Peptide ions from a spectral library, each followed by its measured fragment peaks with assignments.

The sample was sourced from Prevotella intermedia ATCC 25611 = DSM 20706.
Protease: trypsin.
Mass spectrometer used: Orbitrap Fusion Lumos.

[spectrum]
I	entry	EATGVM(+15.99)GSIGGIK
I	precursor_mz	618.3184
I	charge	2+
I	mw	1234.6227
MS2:
    (1035.549 15) [y11]
    (993.500 13)
    (971.551 11) [y11-CH4SO]
    (934.503 27) [y10]
    (877.477 11) [y9]
    (870.505 18) [y10-CH4SO]
    (813.484 7) [y9-CH4SO]
    (780.404 7)
    (778.413 100) [y8]
    (762.379 13)
    (714.415 45) [y8-CH4SO]
    (631.378 86) [y7]
    (609.814 8)
    (577.315 10)
    (574.356 10) [y6]
    (518.278 27) [y11++]
    (440.214 16) [b5-H2O]
    (439.245 13) [y9++]
    (412.219 19)
    (405.180 9) [internal TGVM(+15.99)]
    (394.209 10)
    (389.711 12) [y8++]
    (384.236 10)
    (374.240 26) [y4]
    (357.711 10) [y8-CH4SO++]
    (341.146 24) [b4-H2O]
    (323.135 20)
    (317.219 8) [y3]
    (295.140 11)
    (284.125 8) [b3-H2O]
    (266.114 7)
    (258.145 13) [internal TGV]
    (201.087 18) [b2]
    (183.076 11) [b2-H2O]
    (175.119 8)
    (173.092 20) [a2]
    (147.113 30) [y1]
    (130.086 16) [y1-NH3]
    (129.102 54) [y1-H2O]
    (86.096 14) [immonium L/I]
Confidence in the match: 99%

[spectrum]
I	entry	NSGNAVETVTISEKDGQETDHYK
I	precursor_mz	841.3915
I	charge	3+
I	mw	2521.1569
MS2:
    (1650.755 36) [y14]
    (1549.710 22) [y13]
    (1436.626 77) [y12]
    (1349.601 16) [y11]
    (1220.553 33) [y10]
    (1161.547 42) [y21++ M+1]
    (1161.048 21) [y21++]
    (1132.536 17) [y20++]
    (1092.458 100) [y9]
    (1075.516 20) [y19++]
    (1074.449 18) [y9-H2O]
    (1039.997 54) [y18++]
    (990.461 67) [y17++]
    (981.456 31) [y17-H2O++]
    (977.431 90) [y8]
    (925.940 38) [y16++]
    (875.418 19) [y15++]
    (825.884 38) [y14++]
    (718.818 18) [y12++]
    (481.204 15)
    (447.235 55) [y3]
    (444.184 41) [b5]
    (427.157 32) [b5-NH3]
    (413.204 23)
    (410.131 16)
    (395.194 15)
    (373.147 19) [b4]
    (356.120 26) [b4-NH3]
    (340.125 16)
    (330.141 17) [internal SGNA]
    (312.156 16)
    (310.176 24) [y2]
    (259.104 32) [b3]
    (243.109 18) [internal GNA]
    (213.087 19)
    (202.082 87) [b2]
    (174.087 56) [a2]
    (157.061 34)
    (136.076 22) [immonium Y]
    (129.102 27) [y1-H2O]
Confidence in the match: 99%